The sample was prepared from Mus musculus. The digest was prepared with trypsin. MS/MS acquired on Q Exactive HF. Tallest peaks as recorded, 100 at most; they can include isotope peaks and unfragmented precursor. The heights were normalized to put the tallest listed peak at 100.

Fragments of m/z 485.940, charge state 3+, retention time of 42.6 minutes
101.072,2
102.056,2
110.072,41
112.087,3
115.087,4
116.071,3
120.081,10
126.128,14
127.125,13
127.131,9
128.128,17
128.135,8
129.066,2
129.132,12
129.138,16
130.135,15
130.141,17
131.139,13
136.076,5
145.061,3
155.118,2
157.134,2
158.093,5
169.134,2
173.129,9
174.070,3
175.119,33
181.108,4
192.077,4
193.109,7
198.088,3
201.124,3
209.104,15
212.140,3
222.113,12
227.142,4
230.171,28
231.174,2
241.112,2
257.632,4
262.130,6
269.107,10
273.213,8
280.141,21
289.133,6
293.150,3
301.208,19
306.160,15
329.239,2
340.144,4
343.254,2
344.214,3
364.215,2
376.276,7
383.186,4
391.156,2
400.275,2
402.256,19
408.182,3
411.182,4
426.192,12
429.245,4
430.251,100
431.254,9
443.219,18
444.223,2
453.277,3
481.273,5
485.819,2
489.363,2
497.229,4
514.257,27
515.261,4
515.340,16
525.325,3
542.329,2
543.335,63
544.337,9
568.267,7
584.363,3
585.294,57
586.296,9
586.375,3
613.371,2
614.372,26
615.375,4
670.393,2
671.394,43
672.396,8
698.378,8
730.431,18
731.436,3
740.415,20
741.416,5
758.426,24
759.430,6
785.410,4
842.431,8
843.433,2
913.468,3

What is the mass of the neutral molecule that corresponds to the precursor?
M = (m/z − 1.00728) × 3 = 1454.798 Da.

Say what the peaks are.
y(1) +R (175.119) | y(2) +M (306.160) | y(3) +H (443.219) | y(3) 2+ (222.113) | y(4) +A (514.257) | y(4) 2+ (257.632) | y(5) +A (585.294) | y(5) 2+ (293.150) | y(6) +I (698.378) | y(7) +S (785.410) | y(8) +G (842.431) | y(9) +A (913.468) | b(1) +[+229.1629]-A (301.208) | b(2) +E (430.251) | b(3) +I (543.335) | b(4) +A (614.372) | b(5) +G (671.394) | b(6) +S (758.426) | y(1)-NH3 (158.093) | y(2)-NH3 (289.133) | y(3)-NH3 (426.192) | y(4)-NH3 (497.229) | y(5)-NH3 (568.267) | b(3)-H2O (525.325) | b(6)-H2O (740.415) | a(1) (273.213) | a(2) (402.256) | a(3) (515.340) | a(4) (586.375) | a(6) (730.431) | internal AG-CO (101.072) | internal AG (129.066) | internal GS (145.061) | internal SI-CO (173.129) | internal AH-CO (181.108) | internal SI (201.124) | internal AH (209.104) | internal HM-CO (241.112) | internal HM (269.107) | internal AAH (280.141) | internal AHM (340.144) | internal AAHM (411.182) | imm E (102.056) | imm H (110.072) | imm R-NH3 (112.087) | cleaved tag (230.171) | reporter ion (126.128) | reporter ion (127.125) | reporter ion (127.131) | reporter ion (128.128) | reporter ion (128.135) | reporter ion (129.132) | reporter ion (129.138) | reporter ion (130.135) | reporter ion (130.141) | reporter ion (131.139) | cleaved tag M+1 (231.174) | b(2) M+1 (431.254) | y(3) M+1 (444.223) | y(4) M+1 (515.261) | b(3) M+1 (544.337) | y(5) M+1 (586.296) | b(4) M+1 (615.375) | b(5) M+1 (672.396) | a(6) M+1 (731.436) | b(6)-H2O M+1 (741.416) | b(6) M+1 (759.430) | y(8) M+1 (843.433)

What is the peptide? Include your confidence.
[+229.1629]-AEIAGSIAAHMR (very strong)

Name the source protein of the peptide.
Protein SCO1 homolog, mitochondrial (Sco1, Q5SUC9), residues 267 to 278.

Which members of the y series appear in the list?
y1, y2, y3, y4, y5, y6, y7, y8 and y9.

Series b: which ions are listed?
b1, b2, b3, b4, b5 and b6.

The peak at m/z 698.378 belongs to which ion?
m/z 698.378 = y(6); the last 6 residues (IAAHMR), charge 1+.